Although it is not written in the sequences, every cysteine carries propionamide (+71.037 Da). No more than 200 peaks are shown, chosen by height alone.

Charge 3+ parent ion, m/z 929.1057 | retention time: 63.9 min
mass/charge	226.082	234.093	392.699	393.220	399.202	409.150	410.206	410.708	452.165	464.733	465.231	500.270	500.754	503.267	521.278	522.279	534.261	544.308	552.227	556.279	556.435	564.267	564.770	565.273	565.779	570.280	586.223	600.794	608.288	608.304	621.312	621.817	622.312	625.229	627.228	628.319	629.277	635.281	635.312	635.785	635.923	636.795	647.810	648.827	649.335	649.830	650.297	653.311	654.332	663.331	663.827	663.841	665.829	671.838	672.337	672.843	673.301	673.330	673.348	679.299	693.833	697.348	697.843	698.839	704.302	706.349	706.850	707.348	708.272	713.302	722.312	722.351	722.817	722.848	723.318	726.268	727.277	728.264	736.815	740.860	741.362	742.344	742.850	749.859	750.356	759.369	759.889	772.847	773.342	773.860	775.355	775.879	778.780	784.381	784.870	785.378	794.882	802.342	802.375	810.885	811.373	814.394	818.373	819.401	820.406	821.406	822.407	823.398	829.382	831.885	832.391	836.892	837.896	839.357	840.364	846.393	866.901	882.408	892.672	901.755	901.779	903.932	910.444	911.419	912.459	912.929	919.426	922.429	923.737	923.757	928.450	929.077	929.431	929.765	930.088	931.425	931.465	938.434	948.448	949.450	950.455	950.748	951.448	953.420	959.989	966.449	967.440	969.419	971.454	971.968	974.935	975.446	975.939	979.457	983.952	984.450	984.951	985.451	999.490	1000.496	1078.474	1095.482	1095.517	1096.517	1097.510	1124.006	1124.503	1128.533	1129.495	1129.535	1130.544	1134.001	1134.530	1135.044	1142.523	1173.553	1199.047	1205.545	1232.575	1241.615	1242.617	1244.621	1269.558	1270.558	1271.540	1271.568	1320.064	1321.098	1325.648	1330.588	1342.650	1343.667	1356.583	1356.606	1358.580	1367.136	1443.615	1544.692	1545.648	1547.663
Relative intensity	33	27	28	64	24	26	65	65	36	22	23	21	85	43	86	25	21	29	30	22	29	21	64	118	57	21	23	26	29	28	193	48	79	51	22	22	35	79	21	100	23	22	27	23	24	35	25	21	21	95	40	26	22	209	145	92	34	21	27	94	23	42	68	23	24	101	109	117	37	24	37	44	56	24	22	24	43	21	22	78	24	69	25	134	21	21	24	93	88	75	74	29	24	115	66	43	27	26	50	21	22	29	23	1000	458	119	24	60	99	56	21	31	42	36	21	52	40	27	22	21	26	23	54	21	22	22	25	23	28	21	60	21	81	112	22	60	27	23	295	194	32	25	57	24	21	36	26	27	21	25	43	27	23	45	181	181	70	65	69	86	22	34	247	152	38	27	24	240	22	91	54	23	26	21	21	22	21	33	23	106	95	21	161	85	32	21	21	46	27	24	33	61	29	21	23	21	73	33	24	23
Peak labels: 393.22 -> y3+, 521.28 -> y4+, 608.30 -> y5+, 722.35 -> y6+, 819.40 -> y7+, 410.21 -> y7++, 948.45 -> y8+, 1095.52 -> y9+, 1269.56 -> y10+, 635.28 -> y10++, 1356.58 -> y11+, 1443.62 -> y12+, 722.31 -> y12++, 1544.69 -> y13+, 772.85 -> y13++, 629.28 -> b5+, 742.34 -> b6+, 829.38 -> b7+, 464.73 -> b8++, 999.49 -> b9+, 1128.53 -> b10+, 564.77 -> b10++, 1241.62 -> b11+, 621.31 -> b11++, 1342.65 -> b12+, 671.84 -> b12++, 919.43 -> b16++, 983.95 -> b17++, 503.27 -> y4-H2O+, 544.31 -> y5-CH4SO+, 802.38 -> y7-NH3+, 931.43 -> y8-NH3+, 1078.47 -> y9-NH3+, 713.30 -> y12-H2O++, 1134.53 -> y20-NH3++, 1199.05 -> y21-NH3++, 811.37 -> b7-H2O+, 910.44 -> b8-H2O+, 911.42 -> b8-NH3+, 1325.65 -> b12-NH3+, 663.33 -> b12-NH3++, 706.35 -> b13-H2O++, 706.85 -> b13-NH3++, 749.86 -> b14-H2O++, 836.89 -> b15-H2O++, 974.94 -> b17-H2O++, 1124.01 -> b20-H2O++, 673.30 -> internal PNSQM[Oxidation]V, 410.71 -> y7++ isotope, 465.23 -> b8++ isotope, 522.28 -> y4+ isotope, 621.82 -> b11++ isotope, 635.79 -> y10++ isotope, 663.83 -> b12-NH3++ isotope, 672.34 -> b12++ isotope, 672.84 -> b12++ 2nd isotope, 673.35 -> b12++ 3rd isotope, 707.35 -> b13-NH3++ isotope, 722.82 -> y12++ isotope, 723.32 -> y12++ 2nd isotope, 750.36 -> b14-H2O++ isotope, 773.34 -> y13++ isotope, 820.41 -> y7+ isotope, 821.41 -> y7+ 2nd isotope, 822.41 -> y7+ 3rd isotope, 949.45 -> y8+ isotope, 950.46 -> y8+ 2nd isotope, 975.45 -> b17-H2O++ isotope, 975.94 -> b17-H2O++ 2nd isotope, 984.45 -> b17++ isotope, 984.95 -> b17++ 2nd isotope, 985.45 -> b17++ 3rd isotope, 1000.50 -> b9+ isotope, 1096.52 -> y9+ isotope, 1124.50 -> b20-H2O++ isotope, 1129.54 -> b10+ isotope, 1130.54 -> b10+ 2nd isotope, 1242.62 -> b11+ isotope, 1270.56 -> y10+ isotope, 1271.57 -> y10+ 2nd isotope
Proposed peptide: AYHEQLSVAEITSSCFEPNSQM[Oxidation]VK
Confidence: 99%
Modifications: oxidation on M22 | Intensity explained: 64% | Bonds covered: 17 of 23 | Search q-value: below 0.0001 | Protein match: Tubulin alpha-8 chain (TUBA8, Q9NY65) | Location: 281-304 | Taxon: Homo sapiens

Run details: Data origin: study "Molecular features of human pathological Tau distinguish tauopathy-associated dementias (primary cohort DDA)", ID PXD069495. Sampled organism(s): Homo sapiens. Sample details: material: cerebral cortex; clinical group: chronic traumatic encephalopathy; extract: sarkosyl-insoluble fraction. Proteolysis was carried out with trypsin. The measurements were made on timsTOF Pro.